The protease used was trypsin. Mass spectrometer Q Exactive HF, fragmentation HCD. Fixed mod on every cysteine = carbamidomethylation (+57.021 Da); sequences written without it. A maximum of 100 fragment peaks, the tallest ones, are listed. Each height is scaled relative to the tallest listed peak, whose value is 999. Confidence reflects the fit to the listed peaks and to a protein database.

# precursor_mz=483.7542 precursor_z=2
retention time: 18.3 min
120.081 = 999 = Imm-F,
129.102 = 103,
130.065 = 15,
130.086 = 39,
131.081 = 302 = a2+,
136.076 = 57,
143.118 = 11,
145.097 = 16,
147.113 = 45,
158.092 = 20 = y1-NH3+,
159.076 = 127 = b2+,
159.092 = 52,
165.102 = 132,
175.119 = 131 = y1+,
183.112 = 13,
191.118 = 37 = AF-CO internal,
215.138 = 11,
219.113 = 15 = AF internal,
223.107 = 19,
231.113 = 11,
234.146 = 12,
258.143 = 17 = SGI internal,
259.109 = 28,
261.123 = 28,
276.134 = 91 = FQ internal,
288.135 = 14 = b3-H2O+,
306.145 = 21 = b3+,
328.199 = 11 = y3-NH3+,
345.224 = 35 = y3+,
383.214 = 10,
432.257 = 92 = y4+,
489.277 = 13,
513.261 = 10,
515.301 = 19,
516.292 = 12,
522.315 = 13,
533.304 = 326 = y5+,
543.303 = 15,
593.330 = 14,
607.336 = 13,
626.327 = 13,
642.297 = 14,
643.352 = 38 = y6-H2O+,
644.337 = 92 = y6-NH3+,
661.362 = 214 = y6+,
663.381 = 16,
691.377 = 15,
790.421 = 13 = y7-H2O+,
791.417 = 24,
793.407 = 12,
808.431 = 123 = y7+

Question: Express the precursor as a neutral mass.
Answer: 965.494 Da, from (m/z − 1.00728) × 2.

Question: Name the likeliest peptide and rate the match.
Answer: SAFQTSGIR
Confidence: confident
Alternatives: none close

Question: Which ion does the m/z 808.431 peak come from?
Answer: It is y7+ at m/z 808.431: the last 7 residues (FQTSGIR), charge 1+.

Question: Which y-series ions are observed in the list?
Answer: y1, y3, y4, y5, y6 and y7.